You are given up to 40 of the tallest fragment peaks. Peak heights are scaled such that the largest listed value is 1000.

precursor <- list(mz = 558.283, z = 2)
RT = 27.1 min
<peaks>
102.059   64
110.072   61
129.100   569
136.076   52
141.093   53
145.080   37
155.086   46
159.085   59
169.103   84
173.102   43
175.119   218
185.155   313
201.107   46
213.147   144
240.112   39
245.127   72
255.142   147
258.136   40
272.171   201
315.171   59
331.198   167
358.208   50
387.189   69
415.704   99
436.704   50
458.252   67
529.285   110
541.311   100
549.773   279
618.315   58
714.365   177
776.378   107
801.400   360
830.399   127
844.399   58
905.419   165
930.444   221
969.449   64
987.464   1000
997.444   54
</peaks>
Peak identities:
m/z 175.119: y1+
m/z 255.142: y2-NH3+
m/z 272.171: y2+
m/z 315.171: b3+
m/z 458.252: y3+
m/z 529.285: y4+
m/z 549.773: precursor-NH3++
m/z 714.365: y6+
m/z 801.400: y7+
m/z 844.399: b8+
m/z 930.444: y8+
m/z 969.449: y9-H2O+
m/z 987.464: y9+
Sequence: KGESGQAWPR
Probability: 0.99
Modified residues: none; Monoisotopic mass: 1114.5520 Da; Protein's organism: Gallus gallus; Order not shown by the fragments: G5-Q6

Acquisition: The sample derives from Gallus gallus. Proteolysis was carried out with trypsin. The mass spectrometer used for acquisition was Q Exactive.